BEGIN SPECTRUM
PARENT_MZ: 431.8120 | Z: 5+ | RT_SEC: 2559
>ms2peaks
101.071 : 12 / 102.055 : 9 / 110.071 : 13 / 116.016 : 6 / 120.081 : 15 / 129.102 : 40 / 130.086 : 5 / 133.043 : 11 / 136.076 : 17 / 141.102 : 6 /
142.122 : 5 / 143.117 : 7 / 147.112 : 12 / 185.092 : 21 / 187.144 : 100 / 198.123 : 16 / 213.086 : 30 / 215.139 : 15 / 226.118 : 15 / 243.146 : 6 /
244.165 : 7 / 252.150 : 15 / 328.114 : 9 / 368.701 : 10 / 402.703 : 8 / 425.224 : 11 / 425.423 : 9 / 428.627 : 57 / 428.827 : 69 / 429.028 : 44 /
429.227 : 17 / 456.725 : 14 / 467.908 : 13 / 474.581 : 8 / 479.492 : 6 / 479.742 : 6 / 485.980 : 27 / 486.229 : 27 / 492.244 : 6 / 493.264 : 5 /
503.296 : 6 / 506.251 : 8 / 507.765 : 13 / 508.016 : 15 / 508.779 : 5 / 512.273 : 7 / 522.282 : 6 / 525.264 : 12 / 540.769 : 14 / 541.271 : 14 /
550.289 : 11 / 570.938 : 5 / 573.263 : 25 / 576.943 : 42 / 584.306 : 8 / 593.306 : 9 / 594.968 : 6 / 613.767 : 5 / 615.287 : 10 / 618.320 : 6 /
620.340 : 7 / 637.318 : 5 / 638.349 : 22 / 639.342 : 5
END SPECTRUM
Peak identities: 102.055 imm. E, 129.102 y1-H2O, 130.086 y1-NH3, 147.112 y1, 187.144 a2, 215.139 b2, 243.146 y4-H2O 2+, 252.150 y4 2+, 328.114 DPD internal, 402.703 y6 2+, 467.908 y11 3+, 503.296 y4, 506.251 y12 3+, 573.263 y9 2+, 576.943 y14 3+, 584.306 PDDKK internal, 615.287 y15 3+, 618.320 y5
ID: TIPDPDDKKPEDWDERAK (very strong, 99%)
Chemical formula: C93H143N25O34
Calculated monoisotopic mass: 2154.0229 Da
Mass error: +0.3 ppm
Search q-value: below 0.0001
Stretches of unproven order: T1-I2, P5-D6, P10-D12, E15-A17

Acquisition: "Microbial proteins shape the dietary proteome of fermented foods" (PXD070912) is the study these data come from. Recorded for this sample: material: tempeh; extract: SDS lysate, S-Trap tryptic peptides. Digest: trypsin. Instrument = Orbitrap Exploris 480; fragmentation = HCD.